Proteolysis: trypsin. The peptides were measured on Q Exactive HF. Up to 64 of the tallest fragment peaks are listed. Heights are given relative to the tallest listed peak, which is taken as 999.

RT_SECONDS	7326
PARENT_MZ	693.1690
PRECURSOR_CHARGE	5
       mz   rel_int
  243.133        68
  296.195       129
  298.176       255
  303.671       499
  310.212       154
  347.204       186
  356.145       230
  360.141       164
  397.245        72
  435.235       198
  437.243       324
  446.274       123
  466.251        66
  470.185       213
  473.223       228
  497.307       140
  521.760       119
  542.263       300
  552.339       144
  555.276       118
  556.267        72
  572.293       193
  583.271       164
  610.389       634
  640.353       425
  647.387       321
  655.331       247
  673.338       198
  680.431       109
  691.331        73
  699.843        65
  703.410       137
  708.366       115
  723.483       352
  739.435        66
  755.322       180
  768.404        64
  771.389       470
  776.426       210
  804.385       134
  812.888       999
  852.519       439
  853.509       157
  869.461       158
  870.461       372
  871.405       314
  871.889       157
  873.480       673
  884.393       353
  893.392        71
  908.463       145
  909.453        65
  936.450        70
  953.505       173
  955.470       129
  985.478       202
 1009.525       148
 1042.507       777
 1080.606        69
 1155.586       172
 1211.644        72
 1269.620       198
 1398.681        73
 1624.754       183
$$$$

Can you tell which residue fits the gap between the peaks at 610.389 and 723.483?
With a residue mass of 113.084, leucine or isoleucine (L/I) matches the gap of 113.094.

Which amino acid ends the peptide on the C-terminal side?
Arginine (R)

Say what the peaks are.
812.888 = y15^2; 1042.507 = y10; 610.389 = b6; 771.389 = y7; 852.519 = b8; 640.353 = y6; 870.461 = y8; 723.483 = b7; 542.263 = y15^3; 298.176 = int TVP; 356.145 = int PEE; 473.223 = int PMML; 470.185 = int PEEN; 985.478 = y9; 1269.620 = y12; 673.338 = int PMMLVT; 572.293 = int PMMLV; 347.204 = y3; 1624.754 = y15; 1155.586 = y11; 583.271 = int PEENL; 360.141 = int PMM; 310.212 = int PVI; 552.339 = int PVILE; 497.307 = b5; 703.410 = b13-H2O^2; 804.385 = y15-NH3^2; 446.274 = y4; 521.760 = y10^2; 1398.681 = y13; 691.331 = y13-NH3^2; 1211.644 = b11; 1080.606 = b10; 243.133 = int LE; 699.843 = y13^2

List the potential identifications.
TAKPVILEPMMLVTITVPEENLGDVMGHVTAR
Chance of being right: 99%

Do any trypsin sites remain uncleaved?
No missed sites.

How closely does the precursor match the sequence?
Compared with the calculated m/z (693.1699), the error amounts to -1.3 ppm.

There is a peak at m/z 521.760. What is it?
Identity of m/z 521.760: y10^2 - the last 10 residues (GDVMGHVTAR), charge 2+.

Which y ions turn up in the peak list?
y3, y4, y6, y7, y8, y9, y10, y11, y12, y13 and y15.